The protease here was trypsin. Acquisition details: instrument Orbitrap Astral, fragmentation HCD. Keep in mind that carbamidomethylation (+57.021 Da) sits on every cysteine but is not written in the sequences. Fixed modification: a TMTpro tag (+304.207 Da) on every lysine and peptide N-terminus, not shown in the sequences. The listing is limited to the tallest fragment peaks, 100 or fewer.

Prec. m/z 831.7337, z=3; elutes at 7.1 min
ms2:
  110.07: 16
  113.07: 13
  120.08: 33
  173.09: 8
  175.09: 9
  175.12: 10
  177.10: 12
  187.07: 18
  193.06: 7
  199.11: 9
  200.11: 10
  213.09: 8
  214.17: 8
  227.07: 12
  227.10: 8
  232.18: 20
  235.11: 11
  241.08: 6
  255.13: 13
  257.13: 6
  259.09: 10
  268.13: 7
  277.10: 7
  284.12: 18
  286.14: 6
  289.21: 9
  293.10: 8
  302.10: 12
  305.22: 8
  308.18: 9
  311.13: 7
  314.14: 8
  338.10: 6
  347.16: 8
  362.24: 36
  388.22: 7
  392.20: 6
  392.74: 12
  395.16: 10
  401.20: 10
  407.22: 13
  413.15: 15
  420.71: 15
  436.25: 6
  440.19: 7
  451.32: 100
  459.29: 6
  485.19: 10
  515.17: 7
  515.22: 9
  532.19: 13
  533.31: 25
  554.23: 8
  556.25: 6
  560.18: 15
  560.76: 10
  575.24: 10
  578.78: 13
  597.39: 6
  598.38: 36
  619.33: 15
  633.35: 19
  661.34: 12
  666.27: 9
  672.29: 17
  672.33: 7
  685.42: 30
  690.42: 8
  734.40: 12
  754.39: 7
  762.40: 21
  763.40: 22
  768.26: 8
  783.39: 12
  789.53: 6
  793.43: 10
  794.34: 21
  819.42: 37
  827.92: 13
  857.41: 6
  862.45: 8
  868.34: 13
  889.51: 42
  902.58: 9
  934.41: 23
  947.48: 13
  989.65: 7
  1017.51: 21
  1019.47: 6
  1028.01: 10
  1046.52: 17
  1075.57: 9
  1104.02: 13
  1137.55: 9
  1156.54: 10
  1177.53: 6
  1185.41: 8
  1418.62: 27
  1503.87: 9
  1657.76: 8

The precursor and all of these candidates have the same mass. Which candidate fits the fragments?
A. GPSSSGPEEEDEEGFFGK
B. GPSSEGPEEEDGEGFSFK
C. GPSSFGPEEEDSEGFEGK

B
The number of matched b and y ions is 4 for A, 11 for B and 4 for C.

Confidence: very high, 99%
Matched peaks: y1 +K at 451.32; y2 +F at 598.38; y3 +S at 685.42; y5 +GF at 889.51; y7 +GE at 1075.57; b1 +G at 362.24; b2 +P at 459.29; b4 +SS at 633.35; b5 +E at 762.40; b6 +G at 819.42; b11 at 1418.62; y5-18^2+ at 436.25; y12-17 at 1657.76; b9-18 at 1156.54; a5 at 734.40; internal EGP at 284.12; internal EDG at 302.10; internal PEEE at 485.19; imm F at 120.08